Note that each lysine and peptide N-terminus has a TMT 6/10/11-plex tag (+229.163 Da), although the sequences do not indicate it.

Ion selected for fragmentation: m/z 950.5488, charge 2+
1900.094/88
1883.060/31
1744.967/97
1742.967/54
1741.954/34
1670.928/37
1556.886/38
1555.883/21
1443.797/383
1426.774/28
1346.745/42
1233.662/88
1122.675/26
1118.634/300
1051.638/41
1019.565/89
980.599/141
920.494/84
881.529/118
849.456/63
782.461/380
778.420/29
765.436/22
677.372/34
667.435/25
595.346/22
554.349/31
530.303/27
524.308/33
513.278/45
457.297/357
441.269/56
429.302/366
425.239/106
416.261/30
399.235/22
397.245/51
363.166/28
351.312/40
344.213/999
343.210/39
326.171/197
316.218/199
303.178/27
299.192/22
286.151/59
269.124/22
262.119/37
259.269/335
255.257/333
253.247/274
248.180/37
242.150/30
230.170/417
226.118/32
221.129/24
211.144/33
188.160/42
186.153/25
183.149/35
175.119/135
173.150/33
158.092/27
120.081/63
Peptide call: NLPLDVVAATFNLQR - almost certain, 99%
Chemical formula: C83[13C]4H143N22[15N]O24
Theoretical neutral mass: 1899.0781 Da
Explained intensity: 77%
Bond coverage: 14 of 14
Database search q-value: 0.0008
Precursor neutral mass: 1899.083 Da
Termini: one end was not made by the enzyme
Order taken from the database: none
Annotation:
344.213 → b1
230.170 → cleaved tag
1443.797 → y13
782.461 → b5
429.302 → a2
457.297 → b2
1118.634 → y10
316.218 → a1
326.171 → int(PLD)
980.599 → b7
175.119 → y1
881.529 → b6
425.239 → int(PLDV)
1019.565 → y9
1900.094 → precursor
1233.662 → y11
920.494 → y8
849.456 → y7
120.081 → imm F
286.151 → y2-17
513.278 → y4-17
1346.745 → y12
1051.638 → b8
1556.886 → y14
262.119 → int(FN)
183.149 → int(LP-28)
677.372 → y5
524.308 → int(PLDVV)
211.144 → int(LP)
554.349 → b3
242.150 → int(LQ)
416.261 → y3
778.420 → y6
363.166 → int(TFN)
1426.774 → y13-17
303.178 → y2
530.303 → y4
158.092 → y1-17
1122.675 → b9
667.435 → b4
765.436 → b5-17
399.235 → y3-17
595.346 → int(PLDVVA)

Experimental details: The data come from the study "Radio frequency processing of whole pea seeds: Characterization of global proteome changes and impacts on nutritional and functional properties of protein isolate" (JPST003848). The sample was sourced from Lathyrus oleraceus subsp. oleraceus. Conditions of this sample: material: seed protein isolate. Protease for the digest: trypsin. The experiment used Q Exactive as its mass spectrometer.